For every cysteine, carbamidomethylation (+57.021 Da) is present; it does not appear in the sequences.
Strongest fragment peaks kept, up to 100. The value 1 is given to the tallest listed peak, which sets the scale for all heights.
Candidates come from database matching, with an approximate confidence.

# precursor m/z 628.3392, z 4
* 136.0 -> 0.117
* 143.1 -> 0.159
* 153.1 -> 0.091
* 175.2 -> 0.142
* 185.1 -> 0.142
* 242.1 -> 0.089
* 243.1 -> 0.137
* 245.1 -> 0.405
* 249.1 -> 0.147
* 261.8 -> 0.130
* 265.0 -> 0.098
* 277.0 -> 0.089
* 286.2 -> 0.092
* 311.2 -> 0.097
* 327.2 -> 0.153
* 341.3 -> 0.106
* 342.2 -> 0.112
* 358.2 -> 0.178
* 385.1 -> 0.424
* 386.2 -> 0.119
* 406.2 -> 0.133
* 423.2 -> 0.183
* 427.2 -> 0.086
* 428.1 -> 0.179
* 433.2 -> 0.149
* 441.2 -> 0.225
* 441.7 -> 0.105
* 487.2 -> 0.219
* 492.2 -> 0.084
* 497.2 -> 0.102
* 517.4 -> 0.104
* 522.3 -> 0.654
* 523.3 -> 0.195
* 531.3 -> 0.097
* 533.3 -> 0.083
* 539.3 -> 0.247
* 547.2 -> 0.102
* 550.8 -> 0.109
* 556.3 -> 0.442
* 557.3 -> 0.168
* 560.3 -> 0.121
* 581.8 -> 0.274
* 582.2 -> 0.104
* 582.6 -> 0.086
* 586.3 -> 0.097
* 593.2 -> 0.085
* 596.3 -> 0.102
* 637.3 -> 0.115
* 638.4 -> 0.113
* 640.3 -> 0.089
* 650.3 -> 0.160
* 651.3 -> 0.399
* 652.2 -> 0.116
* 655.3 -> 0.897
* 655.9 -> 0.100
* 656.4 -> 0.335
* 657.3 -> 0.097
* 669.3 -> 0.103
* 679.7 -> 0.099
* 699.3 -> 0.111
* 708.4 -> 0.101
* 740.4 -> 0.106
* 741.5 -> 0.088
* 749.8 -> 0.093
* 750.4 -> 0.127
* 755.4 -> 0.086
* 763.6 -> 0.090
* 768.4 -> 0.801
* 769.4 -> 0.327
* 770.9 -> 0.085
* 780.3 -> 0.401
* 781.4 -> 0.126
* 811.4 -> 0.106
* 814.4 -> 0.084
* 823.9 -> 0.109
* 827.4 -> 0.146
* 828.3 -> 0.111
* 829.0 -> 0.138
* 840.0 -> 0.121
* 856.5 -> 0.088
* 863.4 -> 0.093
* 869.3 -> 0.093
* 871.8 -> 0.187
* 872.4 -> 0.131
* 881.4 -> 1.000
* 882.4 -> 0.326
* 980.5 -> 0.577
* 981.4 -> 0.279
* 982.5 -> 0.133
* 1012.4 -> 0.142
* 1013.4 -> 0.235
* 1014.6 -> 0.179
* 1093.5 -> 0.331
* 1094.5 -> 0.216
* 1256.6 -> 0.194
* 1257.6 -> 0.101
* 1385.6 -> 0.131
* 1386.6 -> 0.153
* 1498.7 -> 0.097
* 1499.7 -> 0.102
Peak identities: 175.2 -> y1 +R | 385.1 -> y3 +PI | 522.3 -> y4 +H | 261.8 -> y4^2 | 651.3 -> y5 +E | 780.3 -> y6 +E | 881.4 -> y7 +T | 441.2 -> y7^2 | 980.5 -> y8 +V | 1093.5 -> y9 +L | 1256.6 -> y10 +Y | 1385.6 -> y11 +E | 1498.7 -> y12 +I | 749.8 -> y12^2 | 823.9 -> y13^2 +M(ox) | 871.8 -> y14^2 +P | 428.1 -> b4 | 556.3 -> b5 +Q | 655.3 -> b6 +V | 768.4 -> b7 +L | 433.2 -> b8^2 +P | 637.3 -> b6-H2O | 740.4 -> a7 | 136.0 -> imm. Y | 386.2 -> y3+i | 523.3 -> y4+i | 557.3 -> b5+i | 652.2 -> y5+i | 769.4 -> b7+i | 781.4 -> y6+i | 882.4 -> y7+i | 981.4 -> y8+i | 1094.5 -> y9+i | 1257.6 -> y10+i | 1499.7 -> y12+i
Rank 1: KGELQVLPM(ox)IEYLVTEEHPIR - confident, 99%
Modified residues: oxidation on M9
Formula: C113H184N28O34S
Calculated mass: 2509.3250 Da
Precursor error: +1.1 ppm
Explained intensity: 54%
Source protein: D-alanine--D-alanine ligase (Tery_2970, Q110E6)
Neutral mass: 2509.328 Da
Order taken from the database: K1-L4, P19-I20

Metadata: Organism(s): Trichodesmium erythraeum IMS101. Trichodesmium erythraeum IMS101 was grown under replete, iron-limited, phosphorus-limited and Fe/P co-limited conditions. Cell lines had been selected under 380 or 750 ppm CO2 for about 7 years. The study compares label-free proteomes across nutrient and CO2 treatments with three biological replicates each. Experimental condition: strain: IMS101. Protease: trypsin. Acquisition instrument: Orbitrap Fusion. Fragment masses are of low resolution, good to about 0.5 m/z.